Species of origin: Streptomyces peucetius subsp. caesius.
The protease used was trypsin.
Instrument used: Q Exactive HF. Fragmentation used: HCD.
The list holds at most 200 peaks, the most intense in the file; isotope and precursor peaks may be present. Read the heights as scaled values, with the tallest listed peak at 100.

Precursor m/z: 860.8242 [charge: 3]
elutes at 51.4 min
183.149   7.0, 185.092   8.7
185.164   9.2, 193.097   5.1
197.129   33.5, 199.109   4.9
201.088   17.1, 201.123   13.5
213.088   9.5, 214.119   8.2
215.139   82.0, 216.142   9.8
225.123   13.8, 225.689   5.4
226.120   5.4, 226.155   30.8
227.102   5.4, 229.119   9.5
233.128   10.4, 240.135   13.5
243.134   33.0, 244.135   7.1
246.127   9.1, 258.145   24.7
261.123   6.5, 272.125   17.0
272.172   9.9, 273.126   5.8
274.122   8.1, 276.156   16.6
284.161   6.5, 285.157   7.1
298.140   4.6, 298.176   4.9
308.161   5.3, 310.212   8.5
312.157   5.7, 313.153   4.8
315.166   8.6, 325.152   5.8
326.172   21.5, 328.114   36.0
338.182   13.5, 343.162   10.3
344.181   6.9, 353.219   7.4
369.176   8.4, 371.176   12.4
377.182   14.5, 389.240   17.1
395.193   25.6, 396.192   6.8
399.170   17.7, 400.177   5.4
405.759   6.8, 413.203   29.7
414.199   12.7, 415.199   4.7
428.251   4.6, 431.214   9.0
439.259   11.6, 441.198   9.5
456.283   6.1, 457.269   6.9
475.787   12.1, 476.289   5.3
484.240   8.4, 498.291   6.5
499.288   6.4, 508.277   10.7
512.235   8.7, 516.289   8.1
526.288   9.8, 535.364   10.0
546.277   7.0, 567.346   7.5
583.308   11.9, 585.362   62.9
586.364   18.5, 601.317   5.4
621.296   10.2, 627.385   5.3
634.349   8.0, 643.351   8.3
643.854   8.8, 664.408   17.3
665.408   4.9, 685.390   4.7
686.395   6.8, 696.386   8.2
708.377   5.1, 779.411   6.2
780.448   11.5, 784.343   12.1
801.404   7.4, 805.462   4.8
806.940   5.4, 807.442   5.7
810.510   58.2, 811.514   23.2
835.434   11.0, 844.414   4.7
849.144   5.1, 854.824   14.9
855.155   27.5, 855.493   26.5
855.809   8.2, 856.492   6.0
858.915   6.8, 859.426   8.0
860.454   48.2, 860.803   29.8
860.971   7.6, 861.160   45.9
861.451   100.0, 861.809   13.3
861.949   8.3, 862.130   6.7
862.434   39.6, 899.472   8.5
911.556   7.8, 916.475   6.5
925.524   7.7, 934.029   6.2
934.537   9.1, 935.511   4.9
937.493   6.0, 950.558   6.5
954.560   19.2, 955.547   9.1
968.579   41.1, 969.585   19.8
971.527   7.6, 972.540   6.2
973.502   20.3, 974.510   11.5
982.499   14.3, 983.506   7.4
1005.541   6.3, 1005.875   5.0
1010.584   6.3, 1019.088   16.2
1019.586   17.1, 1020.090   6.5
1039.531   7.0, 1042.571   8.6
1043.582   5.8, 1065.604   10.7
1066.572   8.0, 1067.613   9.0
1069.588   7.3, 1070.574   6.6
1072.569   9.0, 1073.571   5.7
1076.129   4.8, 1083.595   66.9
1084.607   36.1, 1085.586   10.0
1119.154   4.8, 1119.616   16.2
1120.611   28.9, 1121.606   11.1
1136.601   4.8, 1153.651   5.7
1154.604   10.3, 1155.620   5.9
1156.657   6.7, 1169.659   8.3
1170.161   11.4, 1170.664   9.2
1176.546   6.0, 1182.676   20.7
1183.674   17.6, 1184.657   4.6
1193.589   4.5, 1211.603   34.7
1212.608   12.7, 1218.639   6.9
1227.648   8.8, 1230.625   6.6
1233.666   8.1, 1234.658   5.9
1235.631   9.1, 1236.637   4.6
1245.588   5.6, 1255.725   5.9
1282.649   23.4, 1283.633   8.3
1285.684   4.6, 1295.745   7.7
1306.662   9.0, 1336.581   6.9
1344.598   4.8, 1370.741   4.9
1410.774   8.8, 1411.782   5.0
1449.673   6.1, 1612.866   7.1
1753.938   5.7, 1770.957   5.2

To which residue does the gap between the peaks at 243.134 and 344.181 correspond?
Observed difference: 101.047. Matching residue: threonine (T). Residue mass: 101.048.

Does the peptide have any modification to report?
No, none to report.

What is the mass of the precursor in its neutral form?
In daltons, 2579.451, from (m/z − 1.00728) × 3.

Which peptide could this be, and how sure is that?
ELTSLGLKEAKDLVDGTPKPVLEK (99%)

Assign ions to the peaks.
- int PV, 197.129
- int TP, 199.109
- int EA, 201.088
- int SL, 201.123
- a2, 215.139
- a2 M+1, 216.142
- b2-H2O, 225.123
- int PK, 226.155
- int DL, 229.119
- b2, 243.134
- b2 M+1, 244.135
- y2-H2O, 258.145
- int VDG, 272.125
- int VDG M+1, 273.126
- y2, 276.156
- int PVL, 310.212
- int AKD, 315.166
- b3-H2O, 326.172
- b3, 344.181
- y3, 389.240
- y7^2, 405.759
- b4-H2O, 413.203
- int GLKE, 428.251
- b4, 431.214
- y8^2, 456.283
- y9-H2O^2, 475.787
- y9-H2O^2 M+1, 476.289
- b5-H2O, 526.288
- int PKPVL, 535.364
- y5-H2O, 567.346
- b6-H2O, 583.308
- y5, 585.362
- y5 M+1, 586.364
- b6, 601.317
- b12-H2O^2, 634.349
- b12^2, 643.351
- b12^2 M+1, 643.854
- b7-H2O, 696.386
- y15^2, 805.462
- b15^2, 806.940
- b15^2 M+1, 807.442
- y7, 810.510
- y7 M+1, 811.514
- precursor-H2O^3, 854.824
- precursor-NH3^3, 855.155
- precursor-NH3^3 M+1, 855.493
- y8, 911.556
- y17-NH3^2, 925.524
- y17^2, 934.029
- y17^2 M+1, 934.537
- y9-H2O, 950.558
- y9, 968.579
- y9 M+1, 969.585
- b9, 971.527
- y19-NH3^2, 1010.584
- y19^2, 1019.088
- y19^2 M+1, 1019.586
- y19^2 M+2, 1020.090
- b10, 1042.571
- b10 M+1, 1043.582
- y10-H2O, 1065.604
- y10-NH3, 1066.572
- y10, 1083.595
- y10 M+1, 1084.607
- y21^2, 1119.154
- b11-NH3, 1153.651
- y22^2, 1169.659
- y22^2 M+1, 1170.161
- y22^2 M+2, 1170.664
- y11, 1182.676
- y11 M+1, 1183.674
- b12, 1285.684
- y12, 1295.745
- y13, 1410.774
- y13 M+1, 1411.782
- b15, 1612.866
- b17-NH3, 1753.938
- b17, 1770.957

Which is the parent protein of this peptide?
Large ribosomal subunit protein bL12 (rplL, A0ABY6I9Y2), residues 81 to 104.

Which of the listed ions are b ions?
b2, b3, b4, b6, b9, b10, b12, b15 and b17.

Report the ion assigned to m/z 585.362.
m/z 585.362, ion y5, the last 5 residues (PVLEK), charge 1+.

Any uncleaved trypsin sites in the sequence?
2: after K8 and K11.